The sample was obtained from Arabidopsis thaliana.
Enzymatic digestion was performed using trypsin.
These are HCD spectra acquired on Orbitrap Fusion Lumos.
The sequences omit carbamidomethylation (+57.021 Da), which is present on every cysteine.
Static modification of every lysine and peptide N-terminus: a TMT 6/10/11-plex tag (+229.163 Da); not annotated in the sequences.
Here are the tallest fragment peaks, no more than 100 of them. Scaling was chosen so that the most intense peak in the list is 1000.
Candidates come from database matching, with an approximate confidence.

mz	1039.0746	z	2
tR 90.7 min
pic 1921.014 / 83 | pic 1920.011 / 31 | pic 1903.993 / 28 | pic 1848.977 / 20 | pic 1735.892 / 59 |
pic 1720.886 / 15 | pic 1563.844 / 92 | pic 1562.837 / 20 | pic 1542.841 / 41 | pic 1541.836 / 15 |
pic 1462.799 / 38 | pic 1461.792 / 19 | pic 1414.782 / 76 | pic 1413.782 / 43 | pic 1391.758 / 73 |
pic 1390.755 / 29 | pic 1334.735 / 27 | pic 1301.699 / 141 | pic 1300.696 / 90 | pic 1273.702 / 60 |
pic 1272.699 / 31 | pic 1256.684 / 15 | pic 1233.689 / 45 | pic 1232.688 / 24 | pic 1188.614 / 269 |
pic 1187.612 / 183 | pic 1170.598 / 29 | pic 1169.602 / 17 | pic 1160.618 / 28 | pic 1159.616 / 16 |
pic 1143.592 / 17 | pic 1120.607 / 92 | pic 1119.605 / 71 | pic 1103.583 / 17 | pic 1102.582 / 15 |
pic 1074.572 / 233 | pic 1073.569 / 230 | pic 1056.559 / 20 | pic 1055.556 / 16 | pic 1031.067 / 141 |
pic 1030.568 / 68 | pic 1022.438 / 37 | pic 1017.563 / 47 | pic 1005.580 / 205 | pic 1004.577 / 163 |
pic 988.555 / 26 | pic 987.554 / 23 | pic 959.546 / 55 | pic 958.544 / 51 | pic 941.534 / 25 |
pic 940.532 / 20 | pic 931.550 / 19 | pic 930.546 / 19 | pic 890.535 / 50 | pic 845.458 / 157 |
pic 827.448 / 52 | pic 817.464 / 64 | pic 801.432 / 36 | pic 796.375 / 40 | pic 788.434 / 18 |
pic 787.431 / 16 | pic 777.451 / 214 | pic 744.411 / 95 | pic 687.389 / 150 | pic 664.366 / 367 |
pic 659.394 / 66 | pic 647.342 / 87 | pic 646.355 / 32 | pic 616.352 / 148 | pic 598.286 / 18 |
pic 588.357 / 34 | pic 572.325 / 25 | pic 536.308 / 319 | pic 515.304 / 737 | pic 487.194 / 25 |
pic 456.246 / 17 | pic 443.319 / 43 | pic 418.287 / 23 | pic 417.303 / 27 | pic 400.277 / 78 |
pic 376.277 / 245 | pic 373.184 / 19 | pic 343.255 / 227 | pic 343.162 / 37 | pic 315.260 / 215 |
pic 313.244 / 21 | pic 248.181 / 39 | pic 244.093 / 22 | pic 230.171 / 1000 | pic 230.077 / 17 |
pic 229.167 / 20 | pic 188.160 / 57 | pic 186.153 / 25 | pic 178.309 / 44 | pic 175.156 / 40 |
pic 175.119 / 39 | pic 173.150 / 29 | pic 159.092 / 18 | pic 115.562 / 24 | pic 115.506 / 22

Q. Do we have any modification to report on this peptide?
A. No modification to report.

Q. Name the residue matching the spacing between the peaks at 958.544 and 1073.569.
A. Taking the difference yields 115.025, in agreement with aspartate (D), residue mass 115.027.

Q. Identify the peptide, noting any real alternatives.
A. IGDTAGTIDNIIQCK - very high, 99%

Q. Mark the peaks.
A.
intact tag 230.171
b3 515.304
y3 664.366
y2 536.308
y1 376.277
b9 isotope 1074.572
b9 1073.569
b1 343.255
a1 315.260
y4 777.451
y6 isotope 1005.580
b10 1187.612
y6 1004.577
b7 845.458
b5 687.389
b4 616.352
b11 isotope 1301.699
precursor-NH3²⁺ isotope 1031.067
b6 744.411
y7 isotope 1120.607
b11 1300.696
y3-NH3 647.342
b2 400.277
y7 1119.605
precursor-NH3²⁺ 1030.568
a5 659.394
a7 817.464
b8 isotope 959.546
b7-H2O 827.448
b8 958.544
y5 890.535
b12 1413.782
int(IDN) 343.162
a4 588.357
y3-H2O 646.355
a11 1272.699
y10 1390.755
y6-NH3 isotope 988.555
y8 1232.688
y6-NH3 987.554
y12 1562.837
b9-H2O isotope 1056.559
b8-H2O 940.532
y11 1461.792
a8 isotope 931.550
a8 930.546
b10-H2O 1169.602
int(DN) 230.077
int(IDNI) 456.246
y7-NH3 isotope 1103.583
b9-H2O 1055.556
a10 1159.616
b13 1541.836
y7-NH3 1102.582

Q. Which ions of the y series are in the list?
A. y1, y2, y3, y4, y5, y6, y7, y8, y10, y11 and y12.

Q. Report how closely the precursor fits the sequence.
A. Error +2.7 ppm vs. calculated m/z 1039.0718.

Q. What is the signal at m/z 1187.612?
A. Peak m/z 1187.612 -> b10: the first 10 residues (IGDTAGTIDN), charge 1+.